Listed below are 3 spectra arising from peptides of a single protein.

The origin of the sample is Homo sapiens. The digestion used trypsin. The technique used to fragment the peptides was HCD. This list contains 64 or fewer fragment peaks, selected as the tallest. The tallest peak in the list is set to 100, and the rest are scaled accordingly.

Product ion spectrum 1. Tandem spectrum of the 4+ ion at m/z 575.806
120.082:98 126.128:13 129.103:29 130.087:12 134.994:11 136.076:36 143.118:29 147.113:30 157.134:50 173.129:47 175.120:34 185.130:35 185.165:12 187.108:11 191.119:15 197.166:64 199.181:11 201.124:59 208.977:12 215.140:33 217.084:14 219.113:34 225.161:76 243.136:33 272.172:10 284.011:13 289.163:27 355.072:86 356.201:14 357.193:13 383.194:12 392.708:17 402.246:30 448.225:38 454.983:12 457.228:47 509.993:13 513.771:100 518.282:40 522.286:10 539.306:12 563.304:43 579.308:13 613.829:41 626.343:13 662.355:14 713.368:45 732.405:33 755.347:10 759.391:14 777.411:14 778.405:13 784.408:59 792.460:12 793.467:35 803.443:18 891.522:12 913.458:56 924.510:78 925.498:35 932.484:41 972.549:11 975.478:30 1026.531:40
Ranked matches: {"ALLEQGFTDVTVLEASSHIGGR": "very high, 99%"}
Interpreted peaks:
- imm. F, 120.082
- a2, 157.134
- internal-VT-CO, 173.129
- y1, 175.120
- b2, 185.130
- internal-VT, 201.124
- internal-LE-CO, 215.140
- internal-TD, 217.084
- internal-LE, 243.136
- y3, 289.163
- y7++, 357.193
- y8++, 392.708
- y4, 402.246
- y9-H2O++, 448.225
- y9++, 457.228
- y10++, 513.771
- y5-NH3, 522.286
- y5, 539.306
- y11++, 563.304
- y12++, 613.829
- y6, 626.343
- y7, 713.368
- y8, 784.408
- y9, 913.458
- b9, 975.478
- y10, 1026.531

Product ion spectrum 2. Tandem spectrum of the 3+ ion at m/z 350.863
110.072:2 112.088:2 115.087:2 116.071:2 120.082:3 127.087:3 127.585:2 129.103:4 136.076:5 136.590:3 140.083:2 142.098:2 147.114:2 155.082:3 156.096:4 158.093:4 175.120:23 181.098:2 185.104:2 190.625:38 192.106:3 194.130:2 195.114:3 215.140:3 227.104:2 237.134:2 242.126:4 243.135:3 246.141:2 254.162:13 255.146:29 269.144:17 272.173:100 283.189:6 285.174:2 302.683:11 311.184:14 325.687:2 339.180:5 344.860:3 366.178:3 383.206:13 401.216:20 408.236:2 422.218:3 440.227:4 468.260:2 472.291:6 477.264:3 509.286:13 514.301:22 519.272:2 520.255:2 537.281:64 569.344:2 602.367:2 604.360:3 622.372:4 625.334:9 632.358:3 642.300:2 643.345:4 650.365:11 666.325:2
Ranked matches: {"PRGPEIEPR": "very high, 99%"}
Interpreted peaks:
- imm. R-NH3, 112.088
- internal-GP-CO, 127.087
- b2++, 127.585
- y2++, 136.590
- internal-GP, 155.082
- b3++, 156.096
- y1-NH3, 158.093
- y1, 175.120
- y3-H2O++, 192.106
- internal-EI-CO, 215.140
- internal-PE, 227.104
- b2-NH3, 237.134
- internal-EI, 243.135
- b2, 254.162
- y2-NH3, 255.146
- b5++, 269.144
- y2, 272.173
- a3, 283.189
- b3, 311.184
- b6++, 325.687
- precursor-H2O+++, 344.860
- y3-H2O, 383.206
- y3, 401.216
- b4, 408.236
- internal-RGPE, 440.227
- y8-H2O++, 468.260
- y8++, 477.264
- a5, 509.286
- y4, 514.301
- b5-H2O, 519.272
- b5-NH3, 520.255
- b5, 537.281
- a6, 622.372
- y5-H2O, 625.334
- b6-H2O, 632.358
- y5, 643.345
- b6, 650.365

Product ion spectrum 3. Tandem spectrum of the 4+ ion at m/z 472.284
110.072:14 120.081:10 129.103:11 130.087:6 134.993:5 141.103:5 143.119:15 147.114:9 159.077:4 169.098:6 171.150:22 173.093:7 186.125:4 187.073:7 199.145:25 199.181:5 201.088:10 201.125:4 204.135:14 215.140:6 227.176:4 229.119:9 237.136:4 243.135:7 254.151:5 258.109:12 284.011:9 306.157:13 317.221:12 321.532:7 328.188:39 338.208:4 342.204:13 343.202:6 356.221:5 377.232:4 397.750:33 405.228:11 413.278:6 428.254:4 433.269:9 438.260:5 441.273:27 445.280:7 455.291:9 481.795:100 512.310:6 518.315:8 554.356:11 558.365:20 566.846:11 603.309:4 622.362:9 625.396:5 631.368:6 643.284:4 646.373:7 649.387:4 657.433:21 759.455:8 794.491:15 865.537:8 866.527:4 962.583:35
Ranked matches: {"VVELLAEGIPAHVIQLGK": "high, 90%"}
Interpreted peaks:
- imm. H, 110.072
- y1-H2O, 129.103
- y1-NH3, 130.087
- internal-PA-CO, 141.103
- y1, 147.114
- internal-EG-CO, 159.077
- internal-PA, 169.098
- a2, 171.150
- internal-AE-CO, 173.093
- y2-H2O, 186.125
- internal-EG, 187.073
- b2, 199.145
- internal-LL-CO, 199.181
- internal-AE, 201.088
- internal-VE-CO, 201.125
- y2, 204.135
- internal-EL-CO, 215.140
- internal-LL, 227.176
- internal-VE, 229.119
- internal-HV, 237.136
- internal-EL, 243.135
- internal-AEG, 258.109
- internal-PAH, 306.157
- y3, 317.221
- y9+++, 321.532
- b3, 328.188
- internal-ELL-H2O, 338.208
- internal-VEL, 342.204
- internal-ELL, 356.221
- y7++, 397.750
- internal-PAHV, 405.228
- a4, 413.278
- y4-NH3, 428.254
- y8++, 433.269
- b4, 441.273
- y4, 445.280
- internal-VELL, 455.291
- y9++, 481.795
- internal-PAHVI, 518.315
- b5, 554.356
- y5, 558.365
- y11++, 566.846
- y12-H2O++, 622.362
- b6, 625.396
- y12++, 631.368
- internal-PAHVIQ, 646.373
- y6, 657.433
- y7, 794.491
- y8, 865.537
- y9, 962.583

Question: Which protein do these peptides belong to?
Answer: Spermine oxidase (SMOX, Q9NWM0).

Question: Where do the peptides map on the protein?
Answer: ALLEQGFTDVTVLEASSHIGGR (42-63), VVELLAEGIPAHVIQLGK (242-259), PRGPEIEPR (273-281).

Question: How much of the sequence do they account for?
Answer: That is 49 of 555 residues, so 9%.